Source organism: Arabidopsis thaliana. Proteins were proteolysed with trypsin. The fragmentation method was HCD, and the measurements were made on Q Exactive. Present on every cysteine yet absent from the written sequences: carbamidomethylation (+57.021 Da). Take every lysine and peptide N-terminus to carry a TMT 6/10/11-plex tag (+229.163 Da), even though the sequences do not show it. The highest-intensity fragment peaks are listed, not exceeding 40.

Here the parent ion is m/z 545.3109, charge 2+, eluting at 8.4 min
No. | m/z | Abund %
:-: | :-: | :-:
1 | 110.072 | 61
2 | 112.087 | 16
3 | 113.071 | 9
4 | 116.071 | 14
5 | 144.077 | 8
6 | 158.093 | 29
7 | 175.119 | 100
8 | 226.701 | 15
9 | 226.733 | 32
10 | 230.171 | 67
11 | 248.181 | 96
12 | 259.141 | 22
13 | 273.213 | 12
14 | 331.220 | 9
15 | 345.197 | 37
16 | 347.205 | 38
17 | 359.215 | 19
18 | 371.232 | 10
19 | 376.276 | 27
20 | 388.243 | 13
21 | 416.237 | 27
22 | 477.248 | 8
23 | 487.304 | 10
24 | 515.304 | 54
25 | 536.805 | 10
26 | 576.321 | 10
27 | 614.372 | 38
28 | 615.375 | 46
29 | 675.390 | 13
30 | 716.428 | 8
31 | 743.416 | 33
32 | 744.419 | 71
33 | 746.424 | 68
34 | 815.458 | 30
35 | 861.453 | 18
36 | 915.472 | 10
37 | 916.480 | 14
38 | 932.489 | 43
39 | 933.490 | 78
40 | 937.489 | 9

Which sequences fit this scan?
* DAVVEATR, probability 90%

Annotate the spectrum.
imm(R-NH3) 112.087 | y1-NH3+ 158.093 | y1+ 175.119 | whole tag 230.171 | y2-NH3+ 259.141 | b1+ 345.197 | y3+ 347.205 | a2+ 388.243 | b2+ 416.237 | a3+ 487.304 | b3+ 515.304 | b4+ 614.372 | b5+ 743.416

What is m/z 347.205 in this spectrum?
For m/z 347.205, the assignment is y3+: the last 3 residues (ATR), charge 1+.